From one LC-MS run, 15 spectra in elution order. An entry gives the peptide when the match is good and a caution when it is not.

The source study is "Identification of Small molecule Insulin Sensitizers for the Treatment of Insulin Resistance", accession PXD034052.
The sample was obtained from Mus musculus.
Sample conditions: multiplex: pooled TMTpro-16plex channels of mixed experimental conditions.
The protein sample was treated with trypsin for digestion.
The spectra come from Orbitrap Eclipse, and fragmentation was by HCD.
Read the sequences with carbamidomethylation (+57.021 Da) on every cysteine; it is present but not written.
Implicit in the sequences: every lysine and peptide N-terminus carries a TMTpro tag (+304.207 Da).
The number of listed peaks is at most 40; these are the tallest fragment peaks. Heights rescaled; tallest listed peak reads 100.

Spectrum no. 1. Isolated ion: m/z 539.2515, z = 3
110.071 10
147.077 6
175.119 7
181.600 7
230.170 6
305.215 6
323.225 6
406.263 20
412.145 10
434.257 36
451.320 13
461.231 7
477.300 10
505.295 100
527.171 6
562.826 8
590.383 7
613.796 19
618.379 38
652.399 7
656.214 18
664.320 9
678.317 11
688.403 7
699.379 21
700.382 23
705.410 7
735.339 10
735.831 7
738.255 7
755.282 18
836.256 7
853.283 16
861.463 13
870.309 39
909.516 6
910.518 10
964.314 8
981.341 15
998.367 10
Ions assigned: nothing assigned
First choice: no peptide assigned

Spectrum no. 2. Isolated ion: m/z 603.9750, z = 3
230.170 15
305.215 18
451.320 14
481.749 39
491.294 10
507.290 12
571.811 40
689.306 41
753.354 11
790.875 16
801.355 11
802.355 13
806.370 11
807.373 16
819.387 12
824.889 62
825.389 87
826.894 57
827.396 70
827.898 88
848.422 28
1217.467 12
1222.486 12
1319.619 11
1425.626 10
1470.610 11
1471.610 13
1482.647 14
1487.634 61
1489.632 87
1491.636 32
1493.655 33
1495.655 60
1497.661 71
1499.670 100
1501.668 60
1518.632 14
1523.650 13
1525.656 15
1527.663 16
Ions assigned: nothing assigned
First choice: none found

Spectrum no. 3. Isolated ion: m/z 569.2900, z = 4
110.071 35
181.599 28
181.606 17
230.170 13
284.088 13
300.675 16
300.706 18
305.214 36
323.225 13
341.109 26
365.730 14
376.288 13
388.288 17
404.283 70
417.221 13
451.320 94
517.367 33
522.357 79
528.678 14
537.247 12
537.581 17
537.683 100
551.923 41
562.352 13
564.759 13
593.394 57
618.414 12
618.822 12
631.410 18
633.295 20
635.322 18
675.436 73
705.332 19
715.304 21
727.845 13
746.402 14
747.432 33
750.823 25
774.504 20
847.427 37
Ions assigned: imm(H) at 110.07; tag ion at 305.21; y4^2 at 365.73; a1 at 376.29; b1 at 404.28; y1 at 451.32; b2 at 517.37; y2 at 522.36; y7^2 at 564.76; y3 at 593.39; b3 at 618.41; b4 at 675.44; y10^2 at 715.30; y11^2 at 750.82; b5 at 774.50
First choice: VLTGVAGEDAECHAAK, carrying a calcium ion in place of two protons (+37.947 Da) at an undetermined site [90%]

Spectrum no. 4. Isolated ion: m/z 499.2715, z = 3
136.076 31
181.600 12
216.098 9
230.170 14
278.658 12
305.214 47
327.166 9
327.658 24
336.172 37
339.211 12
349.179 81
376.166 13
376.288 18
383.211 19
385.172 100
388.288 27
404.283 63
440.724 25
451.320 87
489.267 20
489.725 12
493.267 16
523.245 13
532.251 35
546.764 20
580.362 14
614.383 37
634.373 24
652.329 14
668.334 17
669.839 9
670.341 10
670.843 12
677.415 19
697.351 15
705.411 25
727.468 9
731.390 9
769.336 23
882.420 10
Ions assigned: imm(Y) at 136.08; tag ion at 305.21; a1 at 376.29; b1 at 404.28; y4^2 at 440.72; y1 at 451.32; y5-17^2 at 489.73; p-18^3 at 493.27; y6^2 at 546.76; y2 at 614.38; y3 at 727.47; b4 at 769.34; b5 at 882.42
First choice: VPDDIYK plus a calcium ion in place of two protons (+37.947 Da), site not determined [90%]

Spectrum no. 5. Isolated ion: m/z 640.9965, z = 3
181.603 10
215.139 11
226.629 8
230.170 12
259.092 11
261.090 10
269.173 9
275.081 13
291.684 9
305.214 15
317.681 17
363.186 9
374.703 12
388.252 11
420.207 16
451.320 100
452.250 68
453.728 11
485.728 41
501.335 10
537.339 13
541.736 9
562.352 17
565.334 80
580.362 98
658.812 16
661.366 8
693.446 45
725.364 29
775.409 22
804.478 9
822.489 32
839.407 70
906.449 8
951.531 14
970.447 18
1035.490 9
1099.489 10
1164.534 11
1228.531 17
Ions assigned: internal EE at 259.09; internal ME at 261.09; internal CN at 275.08; tag ion at 305.21; y1 at 451.32; b1 at 452.25; b2-64 at 501.34; a2 at 537.34; y2-18 at 562.35; b2 at 565.33; y2 at 580.36; b3-64 at 661.37; y3 at 693.45; b3 at 725.36; b4-64 at 775.41; y4-18 at 804.48; y4 at 822.49; b4 at 839.41; b5-64 at 906.45; y5 at 951.53; b5 at 970.45; b6-64 at 1035.49; b6 at 1099.49; b7-64 at 1164.53; b7 at 1228.53
First choice: M(+15.99)ICNMEELEK [99%]

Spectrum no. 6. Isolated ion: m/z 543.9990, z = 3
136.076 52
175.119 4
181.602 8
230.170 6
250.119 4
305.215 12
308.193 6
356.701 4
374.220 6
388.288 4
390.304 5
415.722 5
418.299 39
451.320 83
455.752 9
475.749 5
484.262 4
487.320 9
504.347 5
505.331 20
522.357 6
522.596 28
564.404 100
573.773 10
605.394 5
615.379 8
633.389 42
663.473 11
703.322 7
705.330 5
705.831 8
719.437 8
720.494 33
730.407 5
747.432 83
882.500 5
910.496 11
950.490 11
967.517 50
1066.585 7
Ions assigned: imm(Y) at 136.08; tag ion at 305.22; a1 at 390.30; b1 at 418.30; y1 at 451.32; b2-18 at 487.32; b2 at 505.33; y2 at 564.40; a3 at 605.39; b3-18 at 615.38; b3 at 633.39; y3 at 663.47; a4 at 719.44; y4 at 720.49; b4-17 at 730.41; b4 at 747.43; a5 at 882.50; b5 at 910.50; b6-17 at 950.49; b6 at 967.52; b7 at 1066.59
First choice: LSQNYGVLK [99%]

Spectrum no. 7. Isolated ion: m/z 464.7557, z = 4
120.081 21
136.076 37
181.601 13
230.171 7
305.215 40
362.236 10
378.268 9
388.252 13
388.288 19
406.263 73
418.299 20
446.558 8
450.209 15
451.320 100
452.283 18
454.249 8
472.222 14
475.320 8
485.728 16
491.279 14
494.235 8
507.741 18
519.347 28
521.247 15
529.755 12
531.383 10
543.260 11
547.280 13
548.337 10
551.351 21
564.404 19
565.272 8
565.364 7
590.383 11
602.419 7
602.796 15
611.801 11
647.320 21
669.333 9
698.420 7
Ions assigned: imm(Y) at 136.08; tag ion at 305.22; a1 at 378.27; b1 at 406.26; y1 at 451.32; b2 at 519.35; y2 at 564.40; b3 at 590.38; y9^2 at 669.33
First choice: TIAETEAAYLK, carrying a calcium ion in place of two protons (+37.947 Da) at an undetermined site [90%]

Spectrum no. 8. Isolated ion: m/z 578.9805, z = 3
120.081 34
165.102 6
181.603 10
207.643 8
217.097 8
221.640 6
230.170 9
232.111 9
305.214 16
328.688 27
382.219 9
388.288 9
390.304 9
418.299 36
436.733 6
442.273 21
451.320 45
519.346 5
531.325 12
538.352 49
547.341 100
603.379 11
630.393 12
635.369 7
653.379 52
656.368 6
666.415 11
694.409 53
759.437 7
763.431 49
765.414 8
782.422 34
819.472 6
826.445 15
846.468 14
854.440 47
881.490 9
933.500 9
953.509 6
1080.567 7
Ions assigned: imm(F) at 120.08; tag ion at 305.21; a1 at 390.30; b1 at 418.30; y1 at 451.32; a2 at 519.35; y2 at 538.35; b2 at 547.34; y3-18 at 635.37; y3 at 653.38; a3 at 666.42; b3 at 694.41; y4 at 782.42; a4 at 826.45; b4 at 854.44; y5 at 881.49; b5 at 953.51
First choice: IEFCVEDSK [99%]

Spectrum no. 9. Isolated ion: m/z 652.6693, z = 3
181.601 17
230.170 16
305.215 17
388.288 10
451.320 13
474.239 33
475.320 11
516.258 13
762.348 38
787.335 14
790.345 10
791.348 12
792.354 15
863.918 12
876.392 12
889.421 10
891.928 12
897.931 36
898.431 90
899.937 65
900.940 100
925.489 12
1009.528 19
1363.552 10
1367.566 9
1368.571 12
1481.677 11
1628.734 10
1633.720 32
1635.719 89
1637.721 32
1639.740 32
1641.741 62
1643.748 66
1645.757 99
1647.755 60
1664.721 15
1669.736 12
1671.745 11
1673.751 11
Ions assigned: nothing assigned
First choice: not identified

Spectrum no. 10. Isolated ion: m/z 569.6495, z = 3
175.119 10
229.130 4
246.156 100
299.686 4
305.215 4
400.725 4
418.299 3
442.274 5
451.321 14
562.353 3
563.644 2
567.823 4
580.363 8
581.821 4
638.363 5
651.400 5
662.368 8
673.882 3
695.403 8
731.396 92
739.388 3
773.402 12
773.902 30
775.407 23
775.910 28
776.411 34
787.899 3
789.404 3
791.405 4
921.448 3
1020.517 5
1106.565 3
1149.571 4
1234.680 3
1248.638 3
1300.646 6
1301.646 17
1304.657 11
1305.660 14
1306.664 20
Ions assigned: nothing assigned
First choice: no confident match

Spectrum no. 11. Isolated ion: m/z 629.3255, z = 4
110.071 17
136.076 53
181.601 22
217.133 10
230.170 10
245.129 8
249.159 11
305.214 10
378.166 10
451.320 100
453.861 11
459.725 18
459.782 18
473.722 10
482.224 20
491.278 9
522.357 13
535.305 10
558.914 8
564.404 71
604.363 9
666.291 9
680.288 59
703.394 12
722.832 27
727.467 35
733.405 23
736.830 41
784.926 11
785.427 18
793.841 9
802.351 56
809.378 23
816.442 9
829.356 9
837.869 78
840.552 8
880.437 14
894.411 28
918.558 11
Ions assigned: nothing assigned
First choice: unidentified

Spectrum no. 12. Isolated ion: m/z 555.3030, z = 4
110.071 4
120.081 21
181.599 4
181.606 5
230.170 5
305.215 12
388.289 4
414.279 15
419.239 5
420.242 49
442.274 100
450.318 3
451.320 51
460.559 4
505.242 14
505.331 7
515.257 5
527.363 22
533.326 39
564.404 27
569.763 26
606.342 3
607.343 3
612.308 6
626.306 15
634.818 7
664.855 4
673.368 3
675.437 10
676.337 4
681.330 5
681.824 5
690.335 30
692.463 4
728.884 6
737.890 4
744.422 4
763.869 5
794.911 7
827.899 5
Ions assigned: imm(F) at 120.08; tag ion at 305.22; b1 at 420.24; y1 at 451.32; a2 at 505.33; b2 at 533.33; y2 at 564.40; y3-17 at 675.44; y3 at 692.46; y9-18^2 at 728.88; y9^2 at 737.89; b4 at 744.42; y10^2 at 794.91
First choice: DIPNENELQFQIK and a sodium ion in place of a proton (+21.982 Da), position not fixed by the fragments [90%]

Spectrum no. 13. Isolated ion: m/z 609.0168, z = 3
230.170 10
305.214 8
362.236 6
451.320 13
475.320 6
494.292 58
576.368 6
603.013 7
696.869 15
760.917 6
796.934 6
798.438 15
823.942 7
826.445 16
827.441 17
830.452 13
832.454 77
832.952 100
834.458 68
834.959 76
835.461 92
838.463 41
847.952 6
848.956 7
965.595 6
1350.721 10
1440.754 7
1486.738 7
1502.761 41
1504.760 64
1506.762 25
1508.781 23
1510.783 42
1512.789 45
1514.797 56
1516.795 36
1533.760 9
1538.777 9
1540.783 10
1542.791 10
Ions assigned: tag ion at 305.21; b1 at 362.24; y1 at 451.32; b2 at 475.32; b3 at 576.37; p-18^3 at 603.01; y7 at 965.60; y10 at 1350.72
First choice: GITFDSGGISIK, carrying a sodium ion in place of a proton (+21.982 Da) at an undetermined site [40%]

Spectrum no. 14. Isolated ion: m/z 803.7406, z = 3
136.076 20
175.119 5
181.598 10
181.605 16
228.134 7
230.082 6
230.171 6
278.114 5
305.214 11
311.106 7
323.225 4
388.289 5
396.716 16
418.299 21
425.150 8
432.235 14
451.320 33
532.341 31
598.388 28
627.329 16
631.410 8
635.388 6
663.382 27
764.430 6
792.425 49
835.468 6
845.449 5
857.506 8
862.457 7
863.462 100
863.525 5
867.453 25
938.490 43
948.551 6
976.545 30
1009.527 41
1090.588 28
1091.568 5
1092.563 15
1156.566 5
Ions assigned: imm(Y) at 136.08; internal IN at 228.13; internal NY at 278.11; tag ion at 305.21; internal YM(+15.99) at 311.11; b1 at 418.30; internal NYM(+15.99) at 425.15; y1 at 451.32; b2 at 532.34; y2 at 598.39; a3 at 635.39; b3 at 663.38; a4 at 764.43; b4 at 792.43; a5 at 835.47; b5-18 at 845.45; b5 at 863.46; y5 at 867.45; y6 at 938.49; a6 at 948.55; b6 at 976.55; y7 at 1009.53; b7 at 1090.59; y8-64 at 1092.56; y8 at 1156.57
First choice: LNMEAINYM(+15.99)AAD(-18.01)GDFK [55%]; LNMEAINYM(+15.99)AADGD(-18.01)FK [35%]
Same sequence; the site is what is uncertain.

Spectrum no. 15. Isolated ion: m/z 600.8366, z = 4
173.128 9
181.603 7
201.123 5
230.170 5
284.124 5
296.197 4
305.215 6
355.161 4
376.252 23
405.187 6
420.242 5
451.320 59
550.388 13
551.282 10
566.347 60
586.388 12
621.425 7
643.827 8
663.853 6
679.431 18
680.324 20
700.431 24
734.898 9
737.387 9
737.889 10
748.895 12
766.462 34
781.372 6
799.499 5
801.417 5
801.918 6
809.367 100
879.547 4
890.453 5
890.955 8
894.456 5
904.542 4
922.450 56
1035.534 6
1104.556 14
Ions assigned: tag ion at 305.22; b1 at 376.25; y1 at 451.32; y2 at 550.39; b3 at 586.39; y3 at 621.43; y10^2 at 663.85; b4 at 700.43; y11^2 at 737.39; y11^2 isotope at 737.89; b5 at 799.50; y12^2 at 801.42; y12^2 isotope at 801.92
First choice: APLNVQFSSPLPGEAVK with a potassium ion in place of a proton (+37.956 Da) (unlocalised) [90%]